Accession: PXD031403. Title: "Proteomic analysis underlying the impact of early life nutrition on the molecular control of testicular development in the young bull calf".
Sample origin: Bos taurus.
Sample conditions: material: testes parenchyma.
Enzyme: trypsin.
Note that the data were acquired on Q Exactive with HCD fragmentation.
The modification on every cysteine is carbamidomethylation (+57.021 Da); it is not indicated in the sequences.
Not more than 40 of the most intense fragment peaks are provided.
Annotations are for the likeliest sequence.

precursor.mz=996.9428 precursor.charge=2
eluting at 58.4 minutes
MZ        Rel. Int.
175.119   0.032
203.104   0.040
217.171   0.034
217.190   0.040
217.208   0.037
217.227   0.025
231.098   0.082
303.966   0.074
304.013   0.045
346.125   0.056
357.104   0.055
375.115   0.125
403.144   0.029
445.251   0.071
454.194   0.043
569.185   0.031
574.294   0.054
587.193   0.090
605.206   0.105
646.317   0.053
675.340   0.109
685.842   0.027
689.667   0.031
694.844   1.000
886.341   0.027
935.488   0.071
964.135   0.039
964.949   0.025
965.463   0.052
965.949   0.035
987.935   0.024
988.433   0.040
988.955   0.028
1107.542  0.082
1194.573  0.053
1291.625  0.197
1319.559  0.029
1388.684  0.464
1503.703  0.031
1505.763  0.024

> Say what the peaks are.
y1 +R (175.119), y5 (445.251), y6 +E (574.294), y7 +T (675.340), y9 +FL (935.488), y11 +GD (1107.542), y12 +S (1194.573), y13 +P (1291.625), y13²⁺ (646.317), y14 +P (1388.684), y14²⁺ (694.844), y15 +D (1503.703), b2 +TE (231.098), b3 +D (346.125), b4 +G (403.144), b6 +SD (605.206), b9 +PPS (886.341), y14-H2O²⁺ (685.842), b6-H2O (587.193), a2 (203.104), parent-H2O²⁺ (987.935), parent-NH3²⁺ (988.433), internal-DGSD (375.115), internal-PPSGD (454.194)

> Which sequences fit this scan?
#1 TEDGSDPPSGDFLTEGGGVR (99%)

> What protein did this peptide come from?
Fibrinogen alpha chain (FGA, P02672), residues 19 to 38.

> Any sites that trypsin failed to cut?
Count: 0.